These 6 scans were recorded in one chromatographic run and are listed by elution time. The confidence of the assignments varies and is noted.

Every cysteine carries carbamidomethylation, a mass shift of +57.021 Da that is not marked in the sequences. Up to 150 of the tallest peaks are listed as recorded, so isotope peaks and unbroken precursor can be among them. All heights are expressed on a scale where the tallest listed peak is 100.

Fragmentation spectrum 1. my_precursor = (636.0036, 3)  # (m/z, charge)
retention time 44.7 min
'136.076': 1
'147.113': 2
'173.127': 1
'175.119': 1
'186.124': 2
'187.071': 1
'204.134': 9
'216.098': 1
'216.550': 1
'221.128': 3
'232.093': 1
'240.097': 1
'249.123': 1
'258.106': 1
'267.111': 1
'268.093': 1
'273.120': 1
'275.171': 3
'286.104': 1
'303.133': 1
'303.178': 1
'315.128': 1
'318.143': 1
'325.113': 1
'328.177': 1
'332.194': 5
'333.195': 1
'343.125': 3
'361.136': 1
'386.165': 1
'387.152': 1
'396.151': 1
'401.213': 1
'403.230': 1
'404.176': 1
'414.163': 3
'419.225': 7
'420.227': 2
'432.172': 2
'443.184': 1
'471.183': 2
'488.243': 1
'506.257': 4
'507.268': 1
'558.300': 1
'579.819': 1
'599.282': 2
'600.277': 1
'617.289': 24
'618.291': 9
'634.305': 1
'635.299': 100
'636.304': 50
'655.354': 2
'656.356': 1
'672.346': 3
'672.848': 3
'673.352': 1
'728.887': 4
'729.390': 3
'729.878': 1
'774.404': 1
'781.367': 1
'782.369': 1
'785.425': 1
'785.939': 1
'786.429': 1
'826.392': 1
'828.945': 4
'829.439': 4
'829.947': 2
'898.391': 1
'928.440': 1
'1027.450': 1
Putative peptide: TFSILGEVQRPGNYPAR with an M+1 precursor
Match confidence: high
Mods: none; Order not fixed by the main ion series: T1-F2, G6-A16
Assigned peaks:
y15 2+ 828.945
y13 2+ 728.887
a2 221.128
y12 2+ 672.346
y12 2+ iso1 672.848
y13 2+ iso1 729.390
y1 175.119
y14 2+ 785.425
imm. Y 136.076
b3-H2O 318.143
b2 249.123
y12 2+ iso2 673.352

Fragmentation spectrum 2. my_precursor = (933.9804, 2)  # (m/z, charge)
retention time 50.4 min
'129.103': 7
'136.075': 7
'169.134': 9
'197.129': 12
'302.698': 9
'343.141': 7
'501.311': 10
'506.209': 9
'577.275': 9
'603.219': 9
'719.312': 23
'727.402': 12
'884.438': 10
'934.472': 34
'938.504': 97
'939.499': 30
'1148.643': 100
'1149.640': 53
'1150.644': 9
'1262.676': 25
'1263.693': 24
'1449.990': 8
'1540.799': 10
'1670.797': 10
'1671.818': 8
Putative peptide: VPMGGYNPLPNPELAAAR
Match confidence: high
Mods: none; Order not fixed by the main ion series: M3-Y6, P8-L9, P10-N11, P12-E13, L14-R18
Assigned peaks:
y11 1148.643
y9 938.504
y11 iso1 1149.640
y12 1262.676
b7 719.312
y7 727.402
b2 197.129
y16 1670.797
y17 2+ 884.438
y5 501.311
a2 169.134
y11 iso2 1150.644
imm. Y 136.075
int PMGG 343.141

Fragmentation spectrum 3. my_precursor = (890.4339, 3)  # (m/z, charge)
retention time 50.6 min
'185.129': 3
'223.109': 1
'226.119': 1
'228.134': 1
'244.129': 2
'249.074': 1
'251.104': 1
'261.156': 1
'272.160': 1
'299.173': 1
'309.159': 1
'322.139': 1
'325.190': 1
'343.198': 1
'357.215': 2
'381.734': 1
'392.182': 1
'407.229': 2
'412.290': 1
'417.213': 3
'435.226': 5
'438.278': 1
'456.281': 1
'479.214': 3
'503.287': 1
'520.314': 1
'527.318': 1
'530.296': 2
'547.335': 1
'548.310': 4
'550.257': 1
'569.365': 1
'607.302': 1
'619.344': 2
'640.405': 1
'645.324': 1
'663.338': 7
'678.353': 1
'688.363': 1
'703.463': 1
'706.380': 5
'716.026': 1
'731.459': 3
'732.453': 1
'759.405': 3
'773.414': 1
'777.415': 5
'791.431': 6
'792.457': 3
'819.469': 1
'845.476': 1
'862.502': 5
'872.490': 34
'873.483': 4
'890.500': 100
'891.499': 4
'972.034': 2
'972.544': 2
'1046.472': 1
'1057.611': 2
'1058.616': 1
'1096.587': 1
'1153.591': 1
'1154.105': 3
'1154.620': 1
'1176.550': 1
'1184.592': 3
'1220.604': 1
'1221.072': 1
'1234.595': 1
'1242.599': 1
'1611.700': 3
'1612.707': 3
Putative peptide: ALPRPPVPTQPATTRPFDFTDNDD with an M+1 precursor
Match confidence: moderate
Other candidates: ALPRPPVPTQPATTRPFDFTDN(+0.98)DD, very low
A deamidated peptide is hard to tell from a heavier isotope of the unmodified one.
Assigned peaks (top candidate):
b7 731.459
y14 1611.700
b2 185.129
b15 2+ 792.457
y14 iso1 1612.707
b10 1057.611
b18 2+ iso1 972.544
b18 2+ 972.034
b10-H2O 2+ 520.314
b9-H2O 2+ 456.281
b10 iso1 1058.616
y22 2+ 1242.599
a7 703.463
y2 249.074

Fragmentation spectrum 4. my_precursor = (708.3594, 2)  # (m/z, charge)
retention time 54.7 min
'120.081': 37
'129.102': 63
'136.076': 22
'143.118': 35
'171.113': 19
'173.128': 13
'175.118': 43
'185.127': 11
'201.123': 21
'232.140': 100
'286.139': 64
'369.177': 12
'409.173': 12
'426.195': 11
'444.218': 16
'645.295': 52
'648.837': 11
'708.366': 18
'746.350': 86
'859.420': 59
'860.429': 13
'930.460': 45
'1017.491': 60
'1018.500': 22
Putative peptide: GLDLSALTGSGPN(+0.98)GR
Match confidence: very high
Mods: deamidation on N13; Order not fixed by the main ion series: G1-L2, G9-G11, P12-N13
Assigned peaks:
y2 232.140
y8 746.350
b3 286.139
y11 1017.491
y9 859.420
y7 645.295
y10 930.460
y1 175.118
a2 143.118
y11 iso1 1018.500
int LS 201.123
b2 171.113
y4 444.218
y9 iso1 860.429
int LS-CO 173.128
int AL 185.127

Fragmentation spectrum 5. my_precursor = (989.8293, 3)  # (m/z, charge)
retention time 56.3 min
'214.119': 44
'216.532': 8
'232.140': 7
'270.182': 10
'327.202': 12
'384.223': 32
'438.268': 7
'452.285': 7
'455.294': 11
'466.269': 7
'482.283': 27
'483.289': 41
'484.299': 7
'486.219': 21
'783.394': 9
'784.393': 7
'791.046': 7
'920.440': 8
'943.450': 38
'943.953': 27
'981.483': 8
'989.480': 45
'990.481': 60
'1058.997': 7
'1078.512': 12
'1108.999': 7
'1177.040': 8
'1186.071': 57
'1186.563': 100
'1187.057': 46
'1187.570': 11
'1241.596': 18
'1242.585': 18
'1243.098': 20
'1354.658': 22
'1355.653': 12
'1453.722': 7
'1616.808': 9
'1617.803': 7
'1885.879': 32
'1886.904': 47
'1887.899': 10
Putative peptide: NVIGVLPGTTEPGDYVLYSAHWDHLGR with an M+1 precursor
Match confidence: very high
Mods: none; Order not fixed by the main ion series: N1-V2, P7-G8, T9-E11, P12-D14, S19-A20, W22-D23, H24-L25, G26-R27
Assigned peaks:
y21 2+ iso1 1186.563
y21 2+ 1186.071
y21 2+ iso2 1187.057
b2 214.119
b5 483.289
y16 2+ 943.450
y16 1885.879
b4 384.223
y4 482.283
y16 2+ iso1 943.953
y11 1354.658
int PGTTE 486.219
y22 2+ iso1 1243.098
y22 2+ 1242.585
y10 1241.596
y9 1078.512
y11 iso1 1355.653
b3 327.202
a5 455.294
int VIG 270.182
y6 783.394
y13 1616.808
y21-H2O 2+ 1177.040
y7 920.440
b5-NH3 466.269
y19 2+ 1108.999
y2 232.140
y12 1453.722
y13 iso1 1617.803
y6 iso1 784.393

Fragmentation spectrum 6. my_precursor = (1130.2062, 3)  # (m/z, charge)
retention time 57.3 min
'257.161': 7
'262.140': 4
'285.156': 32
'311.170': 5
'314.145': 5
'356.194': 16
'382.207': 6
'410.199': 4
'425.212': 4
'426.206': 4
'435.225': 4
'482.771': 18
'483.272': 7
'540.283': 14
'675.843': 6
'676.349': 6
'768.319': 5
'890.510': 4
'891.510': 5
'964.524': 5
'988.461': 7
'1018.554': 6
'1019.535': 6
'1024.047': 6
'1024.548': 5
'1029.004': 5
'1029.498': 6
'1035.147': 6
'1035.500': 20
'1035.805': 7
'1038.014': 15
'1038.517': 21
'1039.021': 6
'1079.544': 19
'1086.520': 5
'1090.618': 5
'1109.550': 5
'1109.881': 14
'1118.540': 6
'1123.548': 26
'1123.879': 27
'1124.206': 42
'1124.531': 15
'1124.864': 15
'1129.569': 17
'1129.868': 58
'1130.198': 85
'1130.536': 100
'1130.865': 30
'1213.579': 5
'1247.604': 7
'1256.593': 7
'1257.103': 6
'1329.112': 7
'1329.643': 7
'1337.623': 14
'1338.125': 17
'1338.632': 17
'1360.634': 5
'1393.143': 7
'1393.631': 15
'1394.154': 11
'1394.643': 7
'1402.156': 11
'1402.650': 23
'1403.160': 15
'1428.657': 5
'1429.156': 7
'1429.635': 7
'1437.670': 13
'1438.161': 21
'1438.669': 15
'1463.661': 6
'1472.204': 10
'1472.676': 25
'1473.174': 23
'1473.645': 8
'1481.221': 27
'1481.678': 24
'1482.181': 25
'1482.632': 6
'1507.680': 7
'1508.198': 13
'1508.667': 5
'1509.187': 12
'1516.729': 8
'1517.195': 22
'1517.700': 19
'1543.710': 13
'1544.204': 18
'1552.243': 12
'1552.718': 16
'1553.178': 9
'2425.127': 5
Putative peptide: GNIAASAEYSFSDVVYFTDRDDITGAFSGRR with an M+1 precursor
Match confidence: high
Mods: none; Order not fixed by the main ion series: G1-I3, A5-S6, Y9-D13, V14-D19, R20-D21, I23-R31
Assigned peaks:
prec 3+ iso2 1130.536
prec 3+ iso1 1130.198
prec 3+ 1129.868
b3 285.156
prec 3+ iso3 1130.865
y26-NH3 2+ 1472.676
y24 2+ iso1 1402.650
y26-NH3 2+ iso1 1473.174
y18 2+ iso1 1038.517
y25 2+ iso1 1438.161
y10 1079.544
y28-NH3 2+ iso1 1544.204
y9 2+ 482.771
y23 2+ iso2 1338.632
y23 2+ iso1 1338.125
b4 356.194
y24 2+ iso2 1403.160
y18 2+ 1038.014
y25 2+ iso2 1438.669
y24-NH3 2+ 1393.631
y10 2+ 540.283
y23 2+ 1337.623
y25 2+ 1437.670
y28-NH3 2+ 1543.710
y28 2+ 1552.243
y24 2+ 1402.156
y26-H2O 2+ 1472.204
y27 2+ 1516.729
y27-H2O 2+ 1507.680
y22-NH3 2+ 1247.604
y25-H2O 2+ iso1 1429.156
y9 2+ iso1 483.272
y23-NH3 2+ 1329.112
a3 257.161
y24-H2O 2+ 1393.143
y18-NH3 2+ 1029.498
y6-NH3 676.349
y28 3+ 1035.147
y12 2+ 675.843
y18 2+ iso2 1039.021
y9 964.524
y25-H2O 2+ 1428.657
y19-H2O 2+ 1086.520
y18-H2O 2+ 1029.004
b5-NH3 410.199

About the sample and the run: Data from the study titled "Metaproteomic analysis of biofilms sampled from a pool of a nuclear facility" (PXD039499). Biofilms were scraped from the walls of a nuclear facility storage pool at four locations. Each sample was analysed once by metaproteomics to identify taxa and compare the functions of the two main genera. Peptides were generated by digestion with trypsin. Instrument = Q Exactive HF.